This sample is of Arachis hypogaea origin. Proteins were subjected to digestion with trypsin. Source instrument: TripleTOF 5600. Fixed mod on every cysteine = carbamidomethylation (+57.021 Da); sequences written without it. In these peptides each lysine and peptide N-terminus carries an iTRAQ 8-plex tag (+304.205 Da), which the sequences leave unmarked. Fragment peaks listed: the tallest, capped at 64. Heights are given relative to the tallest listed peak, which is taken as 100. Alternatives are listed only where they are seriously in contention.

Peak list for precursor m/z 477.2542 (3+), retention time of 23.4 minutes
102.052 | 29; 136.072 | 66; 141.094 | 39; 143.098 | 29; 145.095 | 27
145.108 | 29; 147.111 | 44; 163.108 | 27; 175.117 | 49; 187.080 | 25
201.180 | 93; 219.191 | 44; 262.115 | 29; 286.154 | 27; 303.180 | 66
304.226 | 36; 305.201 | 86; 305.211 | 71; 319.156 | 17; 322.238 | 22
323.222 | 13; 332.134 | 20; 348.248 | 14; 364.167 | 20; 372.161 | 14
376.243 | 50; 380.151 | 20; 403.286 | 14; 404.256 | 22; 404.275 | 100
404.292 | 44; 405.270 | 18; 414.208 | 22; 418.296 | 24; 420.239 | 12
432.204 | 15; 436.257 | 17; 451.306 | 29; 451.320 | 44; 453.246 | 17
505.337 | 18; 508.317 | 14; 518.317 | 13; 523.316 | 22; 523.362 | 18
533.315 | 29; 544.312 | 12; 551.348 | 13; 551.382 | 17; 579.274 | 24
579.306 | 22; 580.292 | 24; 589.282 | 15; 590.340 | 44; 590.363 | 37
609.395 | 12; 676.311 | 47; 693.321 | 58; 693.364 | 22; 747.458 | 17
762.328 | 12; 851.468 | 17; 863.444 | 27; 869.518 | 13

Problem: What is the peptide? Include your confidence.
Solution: VEGFNFEQR
Match confidence: 0.99

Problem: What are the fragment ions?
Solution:
| m/z | ion |
|---|---|
| 175.117 | y1 |
| 303.180 | y2 |
| 579.274 | y4 |
| 693.321 | y5 |
| 404.275 | b1 |
| 533.315 | b2 |
| 590.340 | b3 |
| 851.468 | b5 |
| 286.154 | y2-NH3 |
| 414.208 | y3-H2O |
| 676.311 | y5-NH3 |
| 505.337 | a2 |
| 305.211 | tag ion |

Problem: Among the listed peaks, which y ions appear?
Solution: y1, y2, y4 and y5.

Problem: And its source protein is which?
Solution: Uricase (Ahy_A02g006963, A0A445EB85), residues 5 to 13; the same sequence is also encoded elsewhere (other genes: 6).